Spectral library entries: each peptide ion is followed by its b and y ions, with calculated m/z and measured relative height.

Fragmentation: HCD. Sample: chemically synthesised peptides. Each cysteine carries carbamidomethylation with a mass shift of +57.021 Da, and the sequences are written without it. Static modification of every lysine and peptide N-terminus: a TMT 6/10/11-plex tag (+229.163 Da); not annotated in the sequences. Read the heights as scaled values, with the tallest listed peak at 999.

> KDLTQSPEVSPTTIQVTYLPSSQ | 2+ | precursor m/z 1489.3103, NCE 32
147.076 40 y1
234.108 150 y2
321.140 50 y3
418.193 999 y4
531.277 240 y5
587.428 50 b1
694.341 20 y6
702.455 120 b2
795.388 20 y7
815.539 50 b3
820.967 20 b11++
871.490 110 b12++
894.457 10 y8
916.587 50 b4
922.014 230 b13++
978.556 300 b14++
1022.515 20 y9
1042.586 609 b15++
1044.645 140 b5
1092.120 380 b16++
1131.677 240 b6
1142.644 260 b17++
1224.175 90 b18++
1280.717 100 b19++
1357.773 100 b8
1456.841 170 b9
1543.873 150 b10
1956.105 10 b14

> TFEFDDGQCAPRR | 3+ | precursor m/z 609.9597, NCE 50
175.119 999 y1
214.640 30 y3++
330.174 30 y5++
331.220 529 y2
422.714 100 y7++
428.273 50 y3
478.286 440 b2
499.310 30 y4
607.329 619 b3
659.341 40 y5
754.397 70 b4
827.380 90 b12++
869.424 100 b5
984.451 60 b6
1041.473 20 b7

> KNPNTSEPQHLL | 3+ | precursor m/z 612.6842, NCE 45
132.102 40 y1
245.186 60 y2
294.218 80 b1++
351.239 400 b2++
382.245 80 y3
399.766 70 b3++
456.787 609 b4++
507.311 509 b5++
550.827 669 b6++
587.428 190 b1
607.356 200 y5
615.348 999 b7++
663.875 310 b8++
701.471 220 b2
727.904 70 b9++
912.567 80 b4
1229.689 60 b7

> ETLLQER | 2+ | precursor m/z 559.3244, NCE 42
175.119 989 y1
304.162 100 y2
359.213 320 b1
460.260 589 b2
573.345 999 b3
686.429 539 b4
759.436 290 y6
814.487 230 b5

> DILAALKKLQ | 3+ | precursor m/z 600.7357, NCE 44
147.076 60 y1
345.197 999 b1
458.281 450 b2
487.842 30 y4++
544.384 80 y5++
571.365 380 b3
579.902 90 y6++
592.394 150 b7++
615.421 140 y7++
617.418 200 y3
642.402 410 b4
671.963 110 y8++
713.440 400 b5
728.505 70 y9++
826.524 170 b6
974.676 50 y4
1087.760 30 y5
1158.797 60 y6
1229.835 70 y7

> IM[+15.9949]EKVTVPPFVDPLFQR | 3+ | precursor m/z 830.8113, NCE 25
175.119 30 y1
343.254 30 b1
488.799 20 b4++
538.333 60 b5++
559.803 20 y9++
588.857 170 b6++
608.330 420 y10++
619.332 20 b3
638.391 879 b7++
660.383 999 y5
686.917 60 b8++
775.410 20 y6
808.978 30 b10++
858.512 30 b11++
874.478 10 y7
916.026 779 b12++
936.551 20 y14++
1021.094 10 b14++
1074.590 20 y16++
1118.599 70 y9
1158.657 10 b16++
1176.706 20 b6
1215.652 390 y10
1275.775 170 b7
1314.720 20 y11
1415.768 20 y12

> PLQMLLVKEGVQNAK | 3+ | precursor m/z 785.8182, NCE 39
376.276 999 y1
440.307 363 b2
447.313 318 y2
561.356 318 y3
568.366 500 b3
666.406 272 y8++
689.414 318 y4
715.940 136 y9++
755.975 409 b9++
772.482 182 y10++
784.486 363 b10++
788.483 136 y5
812.490 363 b5
829.024 182 y11++
834.020 136 b11++
845.504 409 y6
894.544 227 y12++
898.049 91 b12++
925.574 227 b6
955.071 136 b13++
958.574 182 y13++
974.547 227 y7
990.589 91 b14++
1024.643 182 b7
1331.805 45 y8

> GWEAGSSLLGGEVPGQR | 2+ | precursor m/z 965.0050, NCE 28
457.252 999 y4
556.320 500 y5
602.314 500 b3
1373.690 500 b12
1472.758 500 b13

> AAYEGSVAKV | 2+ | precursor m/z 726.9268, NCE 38
301.207 899 b1
372.244 999 b2
475.344 559 y2
535.308 519 b3
546.381 709 y3
645.450 140 y4
664.350 629 b4
668.387 709 b9++
721.372 200 b5
732.482 200 y5
789.503 599 y6
808.404 539 b6
907.472 400 b7
918.546 390 y7
978.509 450 b8
1081.609 500 y8
1152.646 430 y9

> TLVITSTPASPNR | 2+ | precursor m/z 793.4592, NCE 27
175.119 170 y1
331.218 539 b1
386.215 150 y3
444.302 689 b2
473.247 70 y4
543.370 999 b3
641.337 380 y6
656.454 549 b4
742.384 170 y7
757.502 250 b5
829.416 260 y8
844.534 130 b6
930.464 529 y9
945.582 240 b7
1043.548 579 y10
1113.672 90 b9
1142.616 350 y11
1200.704 160 b10
1255.700 230 y12
1411.799 40 b12

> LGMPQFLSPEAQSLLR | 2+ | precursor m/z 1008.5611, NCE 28
175.119 130 y1
343.254 300 b1
400.276 240 b2
488.319 40 y4
531.316 999 b3
687.415 200 y6
743.407 100 y13++
756.428 150 b5
808.927 40 y14++
903.496 150 b6
913.510 210 y8
1000.542 430 y9
1016.580 290 b7
1103.612 190 b8
1113.626 150 y10
1260.695 100 y11
1329.707 110 b10
1485.806 669 y13
1616.846 50 y14
1673.868 140 y15

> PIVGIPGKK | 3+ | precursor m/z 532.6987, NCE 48
327.223 80 b1
376.276 490 y1
395.781 50 y3++
440.307 779 b2
444.308 549 y4++
500.850 50 y5++
529.360 70 y6++
539.375 360 b3
578.895 60 y7++
596.397 999 b4
635.437 40 y8++
709.481 240 b5
790.555 110 y3
887.608 699 y4
1000.692 50 y5
1057.713 100 y6

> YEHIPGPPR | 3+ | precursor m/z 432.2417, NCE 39
175.119 240 y1
185.116 40 y3++
262.153 210 y5++
272.172 60 y2
330.171 250 b3++
369.224 160 y3
393.234 200 b1
426.246 350 y4
522.276 939 b2
523.299 999 y5
560.803 10 b8++
659.335 340 b3